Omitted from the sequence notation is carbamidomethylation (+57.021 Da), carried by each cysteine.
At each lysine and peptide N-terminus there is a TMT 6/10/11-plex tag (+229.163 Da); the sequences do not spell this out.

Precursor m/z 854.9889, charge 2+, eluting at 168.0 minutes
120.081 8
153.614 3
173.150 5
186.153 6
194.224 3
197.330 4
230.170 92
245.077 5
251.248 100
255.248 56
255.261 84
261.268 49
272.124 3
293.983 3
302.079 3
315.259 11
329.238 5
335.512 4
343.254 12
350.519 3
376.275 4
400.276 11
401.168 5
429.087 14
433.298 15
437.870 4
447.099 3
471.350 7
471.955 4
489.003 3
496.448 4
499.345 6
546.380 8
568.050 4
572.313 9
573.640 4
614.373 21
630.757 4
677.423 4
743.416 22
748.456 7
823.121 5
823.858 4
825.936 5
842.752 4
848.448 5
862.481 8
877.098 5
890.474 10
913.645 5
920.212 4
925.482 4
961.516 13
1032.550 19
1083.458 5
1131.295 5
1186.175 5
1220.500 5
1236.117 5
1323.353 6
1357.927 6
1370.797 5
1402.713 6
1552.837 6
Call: IGVDEFAAMIKG (near certain, 99%)
Elemental formula: C72[13C]8H131N15[15N]2O21S; Calculated mass: 1707.9635 Da; Mass error: -0.2 ppm; Backbone bonds with an ion: 10 of 11; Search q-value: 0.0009; Protein: Parvalbumin (A0A3Q2CD15); Species: Cyprinodon variegatus; Order taken from the database: K11-G12
Fragment ions: 230.170 intact tag, 743.416 b5, 614.373 b4, 1032.550 b8, 433.298 y2, 961.516 b7, 343.254 b1, 315.259 a1, 400.276 b2, 890.474 b6, 120.081 imm F, 546.380 y3, 862.481 a6, 748.456 y5, 471.350 a3, 499.345 b3, 401.168 internal GVDE, 677.423 y4, 272.124 internal GVD

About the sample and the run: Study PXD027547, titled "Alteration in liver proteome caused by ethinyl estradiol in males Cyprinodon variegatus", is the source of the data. The sample under study is from Cyprinodon variegatus. The peptides come from proteins digested with trypsin. The mass spectrometer used for acquisition was LTQ Orbitrap Elite.